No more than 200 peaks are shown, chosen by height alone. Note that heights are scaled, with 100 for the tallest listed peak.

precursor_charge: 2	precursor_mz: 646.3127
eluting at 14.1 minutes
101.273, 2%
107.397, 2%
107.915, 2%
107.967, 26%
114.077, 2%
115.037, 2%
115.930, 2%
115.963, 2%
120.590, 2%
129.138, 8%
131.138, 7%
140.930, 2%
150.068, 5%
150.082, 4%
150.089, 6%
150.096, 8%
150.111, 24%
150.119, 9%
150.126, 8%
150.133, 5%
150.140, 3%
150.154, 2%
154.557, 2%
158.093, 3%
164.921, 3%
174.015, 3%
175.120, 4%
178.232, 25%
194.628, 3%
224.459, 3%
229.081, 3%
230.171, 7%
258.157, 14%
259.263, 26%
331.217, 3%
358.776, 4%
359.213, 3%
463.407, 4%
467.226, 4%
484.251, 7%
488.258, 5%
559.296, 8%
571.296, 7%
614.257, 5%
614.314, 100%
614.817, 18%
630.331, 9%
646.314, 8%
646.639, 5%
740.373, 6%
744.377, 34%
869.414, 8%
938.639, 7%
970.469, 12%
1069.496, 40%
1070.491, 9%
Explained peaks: 175.120 is y1 +R; 359.213 is b1 +(+229.16)-E; 488.258 is b2 +E; 559.296 is b3 +A; 630.331 is b4 +A; 744.377 is b5 +N; 970.469 is b7 +PE; 158.093 is y1-17; 258.157 is y2-64; 484.251 is y4-64; 740.373 is y7-64; 869.414 is y8-64; 331.217 is a1; 614.314 is parent-64^2; 646.314 is parent^2; 230.171 is tag ion; 129.138 is reporter ion; 131.138 is reporter ion; 614.817 is parent-64^2+i
Peptide matches: {"(+229.16)-EEAANPEM(+15.99)R": "99%"}
Modified residues: a TMT 6/10/11-plex tag on the N-terminus and oxidation on M8
Molecular formula: C49[13C]4H87N14[15N]O20S
Theoretical neutral mass: 1290.6077 Da
Precursor mass error: +2.4 ppm
Matched intensity: 49%
Backbone bonds with an ion: 7 of 8
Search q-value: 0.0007
Protein: Uncharacterized membrane protein YuzA (yuzA, O32087)
Protein positions: 70-78
Protein's organism: Bacillus subtilis
Neutral mass: 1290.611 Da
Order not fixed by the main ion series: P6-E7

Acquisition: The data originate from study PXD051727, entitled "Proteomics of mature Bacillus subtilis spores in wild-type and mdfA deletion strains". Species of origin: Bacillus subtilis PY79. Sample conditions: strain: PY79; material: mature spores; extract: high pH reversed-phase peptide fraction; fraction: 8. The enzyme used for digestion was trypsin. Tandem mass spectra were obtained on Orbitrap Fusion.